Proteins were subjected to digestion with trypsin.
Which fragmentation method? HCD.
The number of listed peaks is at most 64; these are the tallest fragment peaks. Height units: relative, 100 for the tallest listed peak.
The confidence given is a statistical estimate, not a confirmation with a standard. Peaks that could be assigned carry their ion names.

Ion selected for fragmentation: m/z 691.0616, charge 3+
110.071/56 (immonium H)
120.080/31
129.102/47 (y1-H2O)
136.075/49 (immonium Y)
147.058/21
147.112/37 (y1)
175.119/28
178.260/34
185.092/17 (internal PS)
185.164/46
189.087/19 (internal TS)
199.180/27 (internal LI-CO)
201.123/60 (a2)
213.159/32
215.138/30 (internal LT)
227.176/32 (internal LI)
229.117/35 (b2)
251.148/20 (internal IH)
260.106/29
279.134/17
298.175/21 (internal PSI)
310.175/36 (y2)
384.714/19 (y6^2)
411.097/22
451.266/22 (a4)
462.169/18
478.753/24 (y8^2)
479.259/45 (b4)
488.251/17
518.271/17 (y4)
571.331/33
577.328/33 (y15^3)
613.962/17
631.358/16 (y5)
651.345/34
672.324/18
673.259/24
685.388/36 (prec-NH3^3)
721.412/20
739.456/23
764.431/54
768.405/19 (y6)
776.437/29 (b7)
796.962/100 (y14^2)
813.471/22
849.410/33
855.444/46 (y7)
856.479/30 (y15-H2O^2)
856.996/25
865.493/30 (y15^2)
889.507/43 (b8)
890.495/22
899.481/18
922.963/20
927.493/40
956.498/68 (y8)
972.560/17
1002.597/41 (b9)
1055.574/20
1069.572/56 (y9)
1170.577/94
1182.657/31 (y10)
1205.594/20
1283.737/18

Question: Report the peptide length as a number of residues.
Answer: Length: 18 residues.

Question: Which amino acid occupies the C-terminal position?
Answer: Lysine, K.

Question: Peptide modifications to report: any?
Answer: The answer is no.

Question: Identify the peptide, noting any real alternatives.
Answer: DLIHPSILLLTSHLAHYK
Match confidence: firm
Probable co-eluting peptide: VLDQYIFELSR [z=2] - y1 175.119, b2 213.159, y5 651.345, y6 764.431, y7 927.493, y9 1170.577